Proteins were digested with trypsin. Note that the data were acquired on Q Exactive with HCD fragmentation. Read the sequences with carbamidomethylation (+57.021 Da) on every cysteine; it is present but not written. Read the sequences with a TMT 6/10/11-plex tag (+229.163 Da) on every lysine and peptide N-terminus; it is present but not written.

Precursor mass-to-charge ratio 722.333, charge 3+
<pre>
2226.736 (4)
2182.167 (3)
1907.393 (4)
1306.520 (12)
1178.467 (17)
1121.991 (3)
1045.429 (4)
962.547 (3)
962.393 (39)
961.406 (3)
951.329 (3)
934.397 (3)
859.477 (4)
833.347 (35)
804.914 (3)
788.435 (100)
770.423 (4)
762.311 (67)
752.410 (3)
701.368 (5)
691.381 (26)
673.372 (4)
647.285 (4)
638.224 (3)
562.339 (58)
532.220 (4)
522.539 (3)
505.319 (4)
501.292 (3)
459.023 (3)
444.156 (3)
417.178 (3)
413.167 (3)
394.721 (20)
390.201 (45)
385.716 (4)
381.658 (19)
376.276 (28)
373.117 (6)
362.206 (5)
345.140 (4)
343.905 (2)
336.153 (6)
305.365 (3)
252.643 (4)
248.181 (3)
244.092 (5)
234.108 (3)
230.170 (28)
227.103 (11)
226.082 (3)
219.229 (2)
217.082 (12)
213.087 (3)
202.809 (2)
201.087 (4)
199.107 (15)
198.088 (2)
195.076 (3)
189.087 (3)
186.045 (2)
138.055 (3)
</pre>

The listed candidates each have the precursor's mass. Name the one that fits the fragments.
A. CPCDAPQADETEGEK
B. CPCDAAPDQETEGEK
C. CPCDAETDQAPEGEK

CPCDAETDQAPEGEK, choice C.

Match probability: 99%
Annotation: {"y5+": 788.44, "b4+": 762.31, "y3+": 562.34, "b1+": 390.20, "b6+": 962.39, "b5+": 833.35, "whole tag": 230.17, "y1+": 376.28, "y4+": 691.38, "y5++": 394.72, "b8+": 1178.47, "int. PE-CO": 199.11, "int. TD": 217.08, "b9+": 1306.52, "int. PE": 227.10, "int. PCD": 373.12, "int. DQ": 244.09, "a1+": 362.21, "b7-H2O+": 1045.43, "y6+": 859.48, "y2+": 505.32, "b3+": 647.29, "y5-H2O++": 385.72, "y5-H2O+": 770.42, "int. AE": 201.09, "int. TDQ": 345.14, "y4-H2O+": 673.37, "a6+": 934.40, "int. TD-CO": 189.09, "int. PCDA": 444.16, "int. PEGE": 413.17}